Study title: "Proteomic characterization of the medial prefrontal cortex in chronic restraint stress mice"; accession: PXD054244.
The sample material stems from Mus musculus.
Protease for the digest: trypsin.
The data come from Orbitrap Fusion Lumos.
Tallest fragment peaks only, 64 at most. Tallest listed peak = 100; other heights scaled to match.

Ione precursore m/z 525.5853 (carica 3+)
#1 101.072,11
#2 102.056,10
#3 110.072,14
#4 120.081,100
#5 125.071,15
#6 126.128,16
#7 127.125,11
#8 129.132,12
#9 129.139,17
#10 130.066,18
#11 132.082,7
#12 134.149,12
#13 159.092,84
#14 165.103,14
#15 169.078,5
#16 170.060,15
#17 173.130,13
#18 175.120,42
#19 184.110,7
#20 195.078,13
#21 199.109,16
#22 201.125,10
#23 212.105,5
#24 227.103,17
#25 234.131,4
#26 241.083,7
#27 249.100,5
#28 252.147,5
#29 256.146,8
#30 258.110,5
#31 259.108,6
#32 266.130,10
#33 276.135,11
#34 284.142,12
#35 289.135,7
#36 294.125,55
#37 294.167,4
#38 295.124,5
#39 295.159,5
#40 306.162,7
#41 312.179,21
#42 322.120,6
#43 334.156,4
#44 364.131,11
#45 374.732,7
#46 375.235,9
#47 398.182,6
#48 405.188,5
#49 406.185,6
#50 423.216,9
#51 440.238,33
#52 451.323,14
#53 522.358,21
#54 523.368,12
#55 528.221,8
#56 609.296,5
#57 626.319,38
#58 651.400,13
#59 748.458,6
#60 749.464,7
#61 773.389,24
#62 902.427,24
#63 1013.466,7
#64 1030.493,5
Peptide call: NPWFQEFWQHR
Confidence: 99%
Other candidates: none
Modified residues: none
Error: +8.0 ppm
Matched intensity: 55%
Protein match: Metabotropic glutamate receptor 5 (Grm5, Q3UVX5)
Organism: Mus musculus
Observed mass: 1573.734 Da
Ions assigned:
#1 101.072,11 <imm(Q)>
#2 102.056,10 <imm(E)>
#3 110.072,14 <imm(H)>
#4 120.081,100 <imm(F)>
#5 125.071,15 <?>
#6 126.128,16 <?>
#7 127.125,11 <?>
#8 129.132,12 <?>
#9 129.139,17 <?>
#10 130.066,18 <?>
#11 132.082,7 <?>
#12 134.149,12 <?>
#13 159.092,84 <imm(W)>
#14 165.103,14 <?>
#15 169.078,5 <?>
#16 170.060,15 <?>
#17 173.130,13 <?>
#18 175.120,42 <y1>
#19 184.110,7 <a2>
#20 195.078,13 <b2-NH3>
#21 199.109,16 <?>
#22 201.125,10 <?>
#23 212.105,5 <b2>
#24 227.103,17 <?>
#25 234.131,4 <?>
#26 241.083,7 <?>
#27 249.100,5 <?>
#28 252.147,5 <?>
#29 256.146,8 <PW-CO internal>
#30 258.110,5 <QE internal>
#31 259.108,6 <?>
#32 266.130,10 <?>
#33 276.135,11 <FQ internal>
#34 284.142,12 <PW internal>
#35 289.135,7 <?>
#36 294.125,55 <?>
#37 294.167,4 <y2-H2O>
#38 295.124,5 <?>
#39 295.159,5 <?>
#40 306.162,7 <WF-CO internal>
#41 312.179,21 <y2>
#42 322.120,6 <?>
#43 334.156,4 <WF internal>
#44 364.131,11 <?>
#45 374.732,7 <?>
#46 375.235,9 <?>
#47 398.182,6 <b3>
#48 405.188,5 <?>
#49 406.185,6 <?>
#50 423.216,9 <y3-NH3>
#51 440.238,33 <y3>
#52 451.323,14 <?>
#53 522.358,21 <?>
#54 523.368,12 <?>
#55 528.221,8 <b4-NH3>
#56 609.296,5 <y4-NH3>
#57 626.319,38 <y4>
#58 651.400,13 <?>
#59 748.458,6 <?>
#60 749.464,7 <?>
#61 773.389,24 <y5>
#62 902.427,24 <y6>
#63 1013.466,7 <y7-NH3>
#64 1030.493,5 <y7>